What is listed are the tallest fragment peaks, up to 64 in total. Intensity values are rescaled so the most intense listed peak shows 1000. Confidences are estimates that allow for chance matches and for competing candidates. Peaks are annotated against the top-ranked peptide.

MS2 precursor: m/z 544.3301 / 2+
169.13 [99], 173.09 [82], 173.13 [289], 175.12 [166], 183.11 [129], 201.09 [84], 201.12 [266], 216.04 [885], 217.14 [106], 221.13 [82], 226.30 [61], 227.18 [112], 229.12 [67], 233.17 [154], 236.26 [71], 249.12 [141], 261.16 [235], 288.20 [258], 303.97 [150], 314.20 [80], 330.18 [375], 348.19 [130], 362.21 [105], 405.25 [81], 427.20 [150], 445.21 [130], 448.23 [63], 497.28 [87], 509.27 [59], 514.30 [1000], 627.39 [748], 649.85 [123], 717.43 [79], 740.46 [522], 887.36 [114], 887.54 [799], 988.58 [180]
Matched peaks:
* 175.12 = y1 +R
* 288.20 = y2 +L
* 514.30 = y4 +PE
* 627.39 = y5 +L
* 314.20 = y5++
* 740.46 = y6 +L
* 887.54 = y7 +F
* 988.58 = y8 +T
* 201.12 = b2 +VT
* 348.19 = b3 +F
* 497.28 = y4-NH3
* 183.11 = b2-H2O
* 330.18 = b3-H2O
* 173.13 = a2
* 221.13 = int TF-CO
* 227.18 = int LL
* 233.17 = int FL-CO
* 249.12 = int TF
* 261.16 = int FL
* 362.21 = int TFL
What it could be:
1. VTFLLPELR (firm, 99%)
Modifications: none
Chemical formula: C52H86N12O13
Monoisotopic mass: 1086.6437 Da
Precursor error: +1.8 ppm
Intensity explained: 71%
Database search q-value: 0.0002
Neutral mass: 1086.646 Da
Order taken from the database: P6-E7

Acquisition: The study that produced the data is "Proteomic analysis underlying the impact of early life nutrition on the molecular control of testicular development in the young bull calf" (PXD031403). The sample material stems from Bos taurus. Experimental condition: material: testes parenchyma. Digestion enzyme: trypsin. Acquisition details: instrument Q Exactive, fragmentation HCD.